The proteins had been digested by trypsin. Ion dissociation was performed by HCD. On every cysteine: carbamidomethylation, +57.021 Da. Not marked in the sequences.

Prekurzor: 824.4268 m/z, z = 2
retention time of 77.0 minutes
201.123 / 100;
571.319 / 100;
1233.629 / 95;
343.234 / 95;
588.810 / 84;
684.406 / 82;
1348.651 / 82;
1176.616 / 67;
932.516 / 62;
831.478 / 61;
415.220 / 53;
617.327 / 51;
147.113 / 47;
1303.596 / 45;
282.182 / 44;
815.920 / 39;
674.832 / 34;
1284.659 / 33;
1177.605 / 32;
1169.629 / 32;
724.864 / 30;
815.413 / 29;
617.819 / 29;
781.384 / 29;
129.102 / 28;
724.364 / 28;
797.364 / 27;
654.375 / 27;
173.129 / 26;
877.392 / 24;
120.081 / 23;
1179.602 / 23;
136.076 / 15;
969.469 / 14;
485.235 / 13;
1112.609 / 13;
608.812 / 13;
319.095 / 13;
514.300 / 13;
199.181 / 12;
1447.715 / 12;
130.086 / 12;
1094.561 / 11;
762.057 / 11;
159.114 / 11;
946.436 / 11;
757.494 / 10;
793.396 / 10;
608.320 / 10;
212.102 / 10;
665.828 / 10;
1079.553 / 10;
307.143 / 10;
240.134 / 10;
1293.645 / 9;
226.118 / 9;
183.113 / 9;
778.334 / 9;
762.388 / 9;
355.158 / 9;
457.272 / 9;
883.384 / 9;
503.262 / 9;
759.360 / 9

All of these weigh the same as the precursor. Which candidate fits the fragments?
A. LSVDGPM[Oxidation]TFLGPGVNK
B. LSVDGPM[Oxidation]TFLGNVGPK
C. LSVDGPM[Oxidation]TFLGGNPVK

C, LSVDGPM[Oxidation]TFLGGNPVK.

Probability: 0.99
Peaks accounted for:
F immonium 120.081
y1-H2O 129.102
y1-NH3 130.086
y1 147.113
a2 173.129
b2-H2O 183.113
b2 201.123
internal-NP 212.102
b3-H2O 282.182
y3 343.234
b4 415.220
y4 457.272
y5 514.300
y6 571.319
y11²⁺ 588.810
y12-H2O²⁺ 608.320
y12-NH3²⁺ 608.812
y12²⁺ 617.327
y13-H2O²⁺ 665.828
y13²⁺ 674.832
y7 684.406
y14²⁺ 724.364
y14²⁺ M+1 724.864
y15-NH3²⁺ 759.360
prec-H2O²⁺ 815.413
prec-NH3²⁺ 815.920
y8 831.478
y9 932.516
b9-H2O 946.436
y10 1079.553
y11-CH4SO 1112.609
y12-CH4SO 1169.629
y11 1176.616
y12 1233.629
y13-CH4SO 1284.659
y13 1348.651
y14 1447.715